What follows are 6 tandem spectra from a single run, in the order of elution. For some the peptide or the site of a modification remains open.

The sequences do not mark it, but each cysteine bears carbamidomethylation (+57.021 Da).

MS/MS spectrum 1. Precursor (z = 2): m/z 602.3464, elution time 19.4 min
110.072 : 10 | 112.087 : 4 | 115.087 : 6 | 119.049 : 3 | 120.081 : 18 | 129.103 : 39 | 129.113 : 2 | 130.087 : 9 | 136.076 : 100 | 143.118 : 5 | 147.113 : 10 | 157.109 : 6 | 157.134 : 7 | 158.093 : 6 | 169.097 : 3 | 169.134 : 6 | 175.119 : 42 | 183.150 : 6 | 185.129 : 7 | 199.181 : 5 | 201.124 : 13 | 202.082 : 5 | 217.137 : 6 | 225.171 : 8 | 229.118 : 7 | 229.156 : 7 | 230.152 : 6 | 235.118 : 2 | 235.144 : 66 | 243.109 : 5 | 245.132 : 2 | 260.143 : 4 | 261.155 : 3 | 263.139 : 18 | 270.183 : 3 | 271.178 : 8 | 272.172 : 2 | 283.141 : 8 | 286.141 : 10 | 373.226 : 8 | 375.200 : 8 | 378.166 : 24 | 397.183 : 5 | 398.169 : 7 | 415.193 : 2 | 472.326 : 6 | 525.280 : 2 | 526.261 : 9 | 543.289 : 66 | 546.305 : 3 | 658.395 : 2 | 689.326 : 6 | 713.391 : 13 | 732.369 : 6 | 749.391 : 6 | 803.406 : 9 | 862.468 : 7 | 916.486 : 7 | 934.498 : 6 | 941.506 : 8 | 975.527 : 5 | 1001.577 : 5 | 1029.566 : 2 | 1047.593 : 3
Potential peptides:
* RIFEGEALLR, very likely, 90%
Explained peaks:
110.072 : 10 = n/a | 112.087 : 4 = imm R-NH3 | 115.087 : 6 = n/a | 119.049 : 3 = n/a | 120.081 : 18 = imm F | 129.103 : 39 = n/a | 129.113 : 2 = a1 | 130.087 : 9 = n/a | 136.076 : 100 = n/a | 143.118 : 5 = n/a | 147.113 : 10 = n/a | 157.109 : 6 = y1-H2O | 157.134 : 7 = n/a | 158.093 : 6 = y1-NH3 | 169.097 : 3 = n/a | 169.134 : 6 = n/a | 175.119 : 42 = y1 | 183.150 : 6 = n/a | 185.129 : 7 = n/a | 199.181 : 5 = n/a | 201.124 : 13 = n/a | 202.082 : 5 = n/a | 217.137 : 6 = n/a | 225.171 : 8 = n/a | 229.118 : 7 = n/a | 229.156 : 7 = n/a | 230.152 : 6 = n/a | 235.118 : 2 = n/a | 235.144 : 66 = n/a | 243.109 : 5 = n/a | 245.132 : 2 = n/a | 260.143 : 4 = n/a | 261.155 : 3 = n/a | 263.139 : 18 = n/a | 270.183 : 3 = n/a | 271.178 : 8 = y2-NH3 | 272.172 : 2 = n/a | 283.141 : 8 = n/a | 286.141 : 10 = n/a | 373.226 : 8 = n/a | 375.200 : 8 = n/a | 378.166 : 24 = n/a | 397.183 : 5 = n/a | 398.169 : 7 = n/a | 415.193 : 2 = n/a | 472.326 : 6 = y4 | 525.280 : 2 = n/a | 526.261 : 9 = n/a | 543.289 : 66 = n/a | 546.305 : 3 = b4 | 658.395 : 2 = y6 | 689.326 : 6 = n/a | 713.391 : 13 = n/a | 732.369 : 6 = b6 | 749.391 : 6 = n/a | 803.406 : 9 = b7 | 862.468 : 7 = n/a | 916.486 : 7 = b8 | 934.498 : 6 = y8 | 941.506 : 8 = n/a | 975.527 : 5 = n/a | 1001.577 : 5 = a9 | 1029.566 : 2 = b9 | 1047.593 : 3 = y9
Probable co-eluting peptide: YVDIGIPANNK [z=2] - y1 = 147.113; y2 = 261.155; b2 = 263.139; y3 = 375.200; b3 = 378.166; y5 = 543.289; y7 = 713.391; y9 = 941.506

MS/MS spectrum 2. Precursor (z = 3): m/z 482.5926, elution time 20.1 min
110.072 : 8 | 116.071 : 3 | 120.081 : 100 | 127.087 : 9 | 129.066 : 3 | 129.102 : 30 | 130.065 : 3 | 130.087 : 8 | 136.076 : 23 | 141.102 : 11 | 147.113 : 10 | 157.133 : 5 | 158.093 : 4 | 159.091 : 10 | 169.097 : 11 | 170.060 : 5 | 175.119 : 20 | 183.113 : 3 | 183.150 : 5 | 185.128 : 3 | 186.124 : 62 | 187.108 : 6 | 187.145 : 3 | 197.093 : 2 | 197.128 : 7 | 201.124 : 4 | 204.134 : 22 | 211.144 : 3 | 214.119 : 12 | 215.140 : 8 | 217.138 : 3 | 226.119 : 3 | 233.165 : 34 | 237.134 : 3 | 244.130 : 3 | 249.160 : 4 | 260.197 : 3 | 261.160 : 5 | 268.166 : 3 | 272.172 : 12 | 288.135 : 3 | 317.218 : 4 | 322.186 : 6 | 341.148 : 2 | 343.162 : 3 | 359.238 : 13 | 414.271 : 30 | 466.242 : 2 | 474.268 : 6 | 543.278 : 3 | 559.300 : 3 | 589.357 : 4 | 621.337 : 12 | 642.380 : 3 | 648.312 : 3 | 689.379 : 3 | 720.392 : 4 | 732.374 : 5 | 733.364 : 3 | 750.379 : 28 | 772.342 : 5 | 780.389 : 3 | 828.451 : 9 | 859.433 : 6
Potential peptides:
* FINDKGELDPLGK, near certain, 98%
Explained peaks:
110.072 : 8 = n/a | 116.071 : 3 = n/a | 120.081 : 100 = imm F | 127.087 : 9 = n/a | 129.066 : 3 = n/a | 129.102 : 30 = y1-H2O | 130.065 : 3 = n/a | 130.087 : 8 = y1-NH3 | 136.076 : 23 = n/a | 141.102 : 11 = n/a | 147.113 : 10 = y1 | 157.133 : 5 = n/a | 158.093 : 4 = n/a | 159.091 : 10 = n/a | 169.097 : 11 = n/a | 170.060 : 5 = n/a | 175.119 : 20 = n/a | 183.113 : 3 = n/a | 183.150 : 5 = n/a | 185.128 : 3 = n/a | 186.124 : 62 = y2-H2O | 187.108 : 6 = y2-NH3 | 187.145 : 3 = n/a | 197.093 : 2 = n/a | 197.128 : 7 = n/a | 201.124 : 4 = n/a | 204.134 : 22 = y2 | 211.144 : 3 = n/a | 214.119 : 12 = n/a | 215.140 : 8 = n/a | 217.138 : 3 = n/a | 226.119 : 3 = n/a | 233.165 : 34 = a2 | 237.134 : 3 = n/a | 244.130 : 3 = n/a | 249.160 : 4 = n/a | 260.197 : 3 = n/a | 261.160 : 5 = b2 | 268.166 : 3 = internal PLG | 272.172 : 12 = n/a | 288.135 : 3 = n/a | 317.218 : 4 = y3 | 322.186 : 6 = n/a | 341.148 : 2 = n/a | 343.162 : 3 = n/a | 359.238 : 13 = n/a | 414.271 : 30 = y4 | 466.242 : 2 = n/a | 474.268 : 6 = n/a | 543.278 : 3 = n/a | 559.300 : 3 = n/a | 589.357 : 4 = n/a | 621.337 : 12 = n/a | 642.380 : 3 = y6 | 648.312 : 3 = n/a | 689.379 : 3 = n/a | 720.392 : 4 = n/a | 732.374 : 5 = n/a | 733.364 : 3 = n/a | 750.379 : 28 = n/a | 772.342 : 5 = n/a | 780.389 : 3 = n/a | 828.451 : 9 = y8 | 859.433 : 6 = n/a
Probable co-eluting peptide: NVEFDALR [z=2] - y1 = 175.119; b2 = 214.119; b3 = 343.162; y3 = 359.238; y4 = 474.268; y5 = 621.337; y6 = 750.379

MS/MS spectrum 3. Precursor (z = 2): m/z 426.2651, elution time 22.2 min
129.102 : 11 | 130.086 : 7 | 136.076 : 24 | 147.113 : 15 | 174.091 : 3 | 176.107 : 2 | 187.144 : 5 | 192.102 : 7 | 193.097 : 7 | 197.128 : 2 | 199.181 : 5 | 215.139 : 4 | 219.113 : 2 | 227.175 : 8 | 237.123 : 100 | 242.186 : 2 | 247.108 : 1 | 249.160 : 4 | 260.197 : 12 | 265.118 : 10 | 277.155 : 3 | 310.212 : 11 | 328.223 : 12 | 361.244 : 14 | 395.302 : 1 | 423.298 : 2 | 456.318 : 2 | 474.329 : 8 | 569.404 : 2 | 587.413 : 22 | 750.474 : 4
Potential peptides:
* TYLLTLK, near certain, 98%
Explained peaks:
129.102 : 11 = y1-H2O | 130.086 : 7 = y1-NH3 | 136.076 : 24 = imm Y | 147.113 : 15 = y1 | 174.091 : 3 = n/a | 176.107 : 2 = n/a | 187.144 : 5 = internal LT-CO | 192.102 : 7 = n/a | 193.097 : 7 = n/a | 197.128 : 2 = internal LT-H2O | 199.181 : 5 = internal LL-CO | 215.139 : 4 = internal LT | 219.113 : 2 = n/a | 227.175 : 8 = internal LL | 237.123 : 100 = a2 | 242.186 : 2 = y2-H2O | 247.108 : 1 = b2-H2O | 249.160 : 4 = internal YL-CO | 260.197 : 12 = y2 | 265.118 : 10 = b2 | 277.155 : 3 = internal YL | 310.212 : 11 = internal LLT-H2O | 328.223 : 12 = internal LLT | 361.244 : 14 = y3 | 395.302 : 1 = n/a | 423.298 : 2 = n/a | 456.318 : 2 = y4-H2O | 474.329 : 8 = y4 | 569.404 : 2 = y5-H2O | 587.413 : 22 = y5 | 750.474 : 4 = y6

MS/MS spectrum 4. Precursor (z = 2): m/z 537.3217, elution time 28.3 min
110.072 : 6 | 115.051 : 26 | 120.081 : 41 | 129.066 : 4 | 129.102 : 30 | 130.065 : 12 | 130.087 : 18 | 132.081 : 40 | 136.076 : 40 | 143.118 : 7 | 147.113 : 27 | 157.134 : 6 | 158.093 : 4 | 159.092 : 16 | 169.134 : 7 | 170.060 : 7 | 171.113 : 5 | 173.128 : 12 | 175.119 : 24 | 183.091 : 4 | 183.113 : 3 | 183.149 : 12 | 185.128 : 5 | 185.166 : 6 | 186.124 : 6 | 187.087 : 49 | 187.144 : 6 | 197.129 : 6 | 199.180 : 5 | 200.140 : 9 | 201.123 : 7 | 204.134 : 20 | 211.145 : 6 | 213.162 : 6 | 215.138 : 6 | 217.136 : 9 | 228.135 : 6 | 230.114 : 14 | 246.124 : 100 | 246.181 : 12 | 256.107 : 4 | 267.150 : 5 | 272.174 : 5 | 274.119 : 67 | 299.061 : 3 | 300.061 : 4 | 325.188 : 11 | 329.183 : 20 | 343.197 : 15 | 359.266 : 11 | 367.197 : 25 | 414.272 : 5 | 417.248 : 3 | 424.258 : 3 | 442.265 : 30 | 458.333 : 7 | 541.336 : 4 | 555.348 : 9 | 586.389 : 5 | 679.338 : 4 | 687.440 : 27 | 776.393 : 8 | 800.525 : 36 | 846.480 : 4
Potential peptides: no confident match

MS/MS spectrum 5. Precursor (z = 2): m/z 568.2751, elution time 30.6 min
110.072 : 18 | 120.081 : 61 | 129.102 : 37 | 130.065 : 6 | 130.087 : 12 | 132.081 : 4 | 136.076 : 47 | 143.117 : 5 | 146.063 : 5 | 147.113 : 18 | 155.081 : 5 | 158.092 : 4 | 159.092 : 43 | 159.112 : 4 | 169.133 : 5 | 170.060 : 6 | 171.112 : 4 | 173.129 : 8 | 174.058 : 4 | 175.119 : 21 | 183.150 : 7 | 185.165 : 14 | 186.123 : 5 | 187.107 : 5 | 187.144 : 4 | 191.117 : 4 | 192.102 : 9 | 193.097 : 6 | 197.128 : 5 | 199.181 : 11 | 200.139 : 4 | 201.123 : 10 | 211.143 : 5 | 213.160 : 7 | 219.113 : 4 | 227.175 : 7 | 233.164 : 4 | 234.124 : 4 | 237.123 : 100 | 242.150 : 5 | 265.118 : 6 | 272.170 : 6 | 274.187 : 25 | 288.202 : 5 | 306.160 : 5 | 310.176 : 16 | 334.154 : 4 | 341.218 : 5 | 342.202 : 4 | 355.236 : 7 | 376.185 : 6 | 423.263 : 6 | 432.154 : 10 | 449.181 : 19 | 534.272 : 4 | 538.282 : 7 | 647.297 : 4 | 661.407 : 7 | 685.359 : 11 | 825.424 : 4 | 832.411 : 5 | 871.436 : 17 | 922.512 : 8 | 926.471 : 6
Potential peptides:
* TYWFDIYK, very likely, 90%
Explained peaks:
110.072 : 18 = n/a | 120.081 : 61 = imm F | 129.102 : 37 = y1-H2O | 130.065 : 6 = n/a | 130.087 : 12 = y1-NH3 | 132.081 : 4 = n/a | 136.076 : 47 = imm Y | 143.117 : 5 = n/a | 146.063 : 5 = n/a | 147.113 : 18 = y1 | 155.081 : 5 = n/a | 158.092 : 4 = n/a | 159.092 : 43 = imm W | 159.112 : 4 = n/a | 169.133 : 5 = n/a | 170.060 : 6 = n/a | 171.112 : 4 = n/a | 173.129 : 8 = n/a | 174.058 : 4 = n/a | 175.119 : 21 = n/a | 183.150 : 7 = n/a | 185.165 : 14 = n/a | 186.123 : 5 = n/a | 187.107 : 5 = n/a | 187.144 : 4 = n/a | 191.117 : 4 = n/a | 192.102 : 9 = n/a | 193.097 : 6 = n/a | 197.128 : 5 = n/a | 199.181 : 11 = n/a | 200.139 : 4 = n/a | 201.123 : 10 = n/a | 211.143 : 5 = n/a | 213.160 : 7 = n/a | 219.113 : 4 = n/a | 227.175 : 7 = n/a | 233.164 : 4 = n/a | 234.124 : 4 = n/a | 237.123 : 100 = a2 | 242.150 : 5 = n/a | 265.118 : 6 = b2 | 272.170 : 6 = n/a | 274.187 : 25 = n/a | 288.202 : 5 = n/a | 306.160 : 5 = internal WF-CO | 310.176 : 16 = y2 | 334.154 : 4 = internal WF | 341.218 : 5 = n/a | 342.202 : 4 = n/a | 355.236 : 7 = n/a | 376.185 : 6 = internal FDI | 423.263 : 6 = y3 | 432.154 : 10 = n/a | 449.181 : 19 = internal WFD | 534.272 : 4 = n/a | 538.282 : 7 = y4 | 647.297 : 4 = n/a | 661.407 : 7 = n/a | 685.359 : 11 = y5 | 825.424 : 4 = n/a | 832.411 : 5 = n/a | 871.436 : 17 = y6 | 922.512 : 8 = n/a | 926.471 : 6 = n/a

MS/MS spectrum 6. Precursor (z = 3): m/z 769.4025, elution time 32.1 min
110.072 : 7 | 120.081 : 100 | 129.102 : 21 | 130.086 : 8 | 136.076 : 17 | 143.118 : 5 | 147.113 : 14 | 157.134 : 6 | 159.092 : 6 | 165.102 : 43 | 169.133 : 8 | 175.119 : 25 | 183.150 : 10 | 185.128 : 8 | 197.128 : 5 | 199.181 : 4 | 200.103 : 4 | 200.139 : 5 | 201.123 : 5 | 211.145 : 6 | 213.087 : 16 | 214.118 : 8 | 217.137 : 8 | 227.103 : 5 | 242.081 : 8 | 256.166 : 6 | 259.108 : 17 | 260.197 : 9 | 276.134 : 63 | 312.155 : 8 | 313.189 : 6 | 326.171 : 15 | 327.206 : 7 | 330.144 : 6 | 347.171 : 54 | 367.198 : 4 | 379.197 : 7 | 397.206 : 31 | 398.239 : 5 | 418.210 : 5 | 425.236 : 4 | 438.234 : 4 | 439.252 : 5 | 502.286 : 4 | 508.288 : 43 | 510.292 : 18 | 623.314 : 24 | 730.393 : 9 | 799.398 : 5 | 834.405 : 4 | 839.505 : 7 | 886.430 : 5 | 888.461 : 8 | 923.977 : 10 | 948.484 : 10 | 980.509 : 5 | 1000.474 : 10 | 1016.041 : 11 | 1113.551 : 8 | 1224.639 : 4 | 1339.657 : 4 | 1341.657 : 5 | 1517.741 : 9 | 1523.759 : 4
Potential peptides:
* FQALAGAVPEFARPLDDGLYR, very likely, 90%
Explained peaks:
110.072 : 7 = n/a | 120.081 : 100 = imm F | 129.102 : 21 = n/a | 130.086 : 8 = n/a | 136.076 : 17 = imm Y | 143.118 : 5 = n/a | 147.113 : 14 = n/a | 157.134 : 6 = internal AL-CO | 159.092 : 6 = n/a | 165.102 : 43 = n/a | 169.133 : 8 = internal VP-CO | 175.119 : 25 = y1 | 183.150 : 10 = internal PL-CO | 185.128 : 8 = internal AL | 197.128 : 5 = internal VP | 199.181 : 4 = n/a | 200.103 : 4 = internal QA | 200.139 : 5 = n/a | 201.123 : 5 = n/a | 211.145 : 6 = internal PL | 213.087 : 16 = n/a | 214.118 : 8 = n/a | 217.137 : 8 = n/a | 227.103 : 5 = internal PE | 242.081 : 8 = n/a | 256.166 : 6 = internal ALA | 259.108 : 17 = b2-NH3 | 260.197 : 9 = n/a | 276.134 : 63 = b2 | 312.155 : 8 = n/a | 313.189 : 6 = internal QAL | 326.171 : 15 = internal VPE | 327.206 : 7 = n/a | 330.144 : 6 = b3-NH3 | 347.171 : 54 = b3 | 367.198 : 4 = n/a | 379.197 : 7 = n/a | 397.206 : 31 = internal AVPE | 398.239 : 5 = n/a | 418.210 : 5 = n/a | 425.236 : 4 = n/a | 438.234 : 4 = n/a | 439.252 : 5 = n/a | 502.286 : 4 = n/a | 508.288 : 43 = y4 | 510.292 : 18 = n/a | 623.314 : 24 = y5 | 730.393 : 9 = n/a | 799.398 : 5 = n/a | 834.405 : 4 = y7-NH3 | 839.505 : 7 = n/a | 886.430 : 5 = n/a | 888.461 : 8 = y16 2+ | 923.977 : 10 = y17 2+ | 948.484 : 10 = y8 | 980.509 : 5 = y18 2+ | 1000.474 : 10 = n/a | 1016.041 : 11 = y19 2+ | 1113.551 : 8 = n/a | 1224.639 : 4 = n/a | 1339.657 : 4 = n/a | 1341.657 : 5 = n/a | 1517.741 : 9 = n/a | 1523.759 : 4 = n/a

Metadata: Digestion of the proteins employed trypsin. Run on Q Exactive.